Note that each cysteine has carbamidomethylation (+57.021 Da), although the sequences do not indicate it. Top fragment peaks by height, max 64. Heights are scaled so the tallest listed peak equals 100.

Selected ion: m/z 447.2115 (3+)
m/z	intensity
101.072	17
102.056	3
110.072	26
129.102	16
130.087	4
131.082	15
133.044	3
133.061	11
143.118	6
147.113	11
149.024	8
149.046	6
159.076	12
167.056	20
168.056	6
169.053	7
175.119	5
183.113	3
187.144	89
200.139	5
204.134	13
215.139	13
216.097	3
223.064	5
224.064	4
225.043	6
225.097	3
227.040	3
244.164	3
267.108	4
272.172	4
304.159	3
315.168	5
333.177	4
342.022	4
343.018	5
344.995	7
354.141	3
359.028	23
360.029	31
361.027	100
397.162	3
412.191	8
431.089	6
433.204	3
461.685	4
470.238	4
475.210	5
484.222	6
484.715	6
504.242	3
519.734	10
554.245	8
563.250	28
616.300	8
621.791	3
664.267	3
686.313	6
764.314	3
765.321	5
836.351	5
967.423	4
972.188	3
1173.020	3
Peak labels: 147.113 -> y1 +K, 204.134 -> y2 +G, 333.177 -> y3 +E, 470.238 -> y4 +H, 686.313 -> y6 +SE, 412.191 -> y7++ +H, 967.423 -> y9 +GS, 519.734 -> y10++ +A, 563.250 -> y11++ +S, 215.139 -> b2 +TL, 129.102 -> y1-H2O, 130.087 -> y1-NH3, 315.168 -> y3-H2O, 475.210 -> y9-H2O++, 554.245 -> y11-H2O++, 187.144 -> a2, 216.097 -> internal-SAG, 354.141 -> internal-HSE, 102.056 -> Imm-E, 110.072 -> Imm-H
Best candidate: TLSAGSHSEHEGK (prob. 99%)
Elemental formula: C54H86N18O22
Precursor mass error: -2.8 ppm
Cleavages seen: 9 of 12
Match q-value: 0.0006
Precursor neutral mass: 1338.613 Da
Residues the ladder does not order: T1-L2, G5-S6, S8-E9

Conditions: Cleavage enzyme: trypsin. The fragments were produced by HCD.